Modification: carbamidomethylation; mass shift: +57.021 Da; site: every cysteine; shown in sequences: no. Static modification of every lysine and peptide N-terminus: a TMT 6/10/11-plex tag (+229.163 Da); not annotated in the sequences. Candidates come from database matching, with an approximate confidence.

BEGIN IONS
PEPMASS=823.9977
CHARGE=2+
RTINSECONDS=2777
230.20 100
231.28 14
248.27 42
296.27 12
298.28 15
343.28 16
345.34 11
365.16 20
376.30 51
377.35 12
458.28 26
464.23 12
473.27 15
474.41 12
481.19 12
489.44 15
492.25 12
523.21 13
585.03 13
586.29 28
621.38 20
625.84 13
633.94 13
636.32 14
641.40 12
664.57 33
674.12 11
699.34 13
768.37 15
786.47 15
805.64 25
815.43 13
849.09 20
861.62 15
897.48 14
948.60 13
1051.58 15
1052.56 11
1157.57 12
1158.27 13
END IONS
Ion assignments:
376.30 y1
586.29 b3
458.28 b2
343.28 b1
861.62 y5
768.37 b5-H2O
786.47 b5
489.44 y2
636.32 y3
948.60 y6
699.34 b4
377.35 y1 isotope
Possible identities:
* LDQISPQFIK (99%)
Modified residues: only the fixed ones; Chemical formula: C71[13C]8H129N15[15N]2O20; Monoisotopic mass: 1645.9809 Da; Backbone bonds with an ion: 8 of 9; Protein match: E3 ubiquitin-protein ligase RNF213 (Rnf213, E9Q555); Taxon: Mus musculus; Order not fixed by the main ion series: P6-Q7

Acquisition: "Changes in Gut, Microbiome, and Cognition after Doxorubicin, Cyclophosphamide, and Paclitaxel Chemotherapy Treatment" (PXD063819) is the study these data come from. Species: Mus musculus. The enzyme used for digestion was trypsin. What were the spectra measured on? Orbitrap Eclipse. Expect fragment mass errors of up to 0.5 m/z.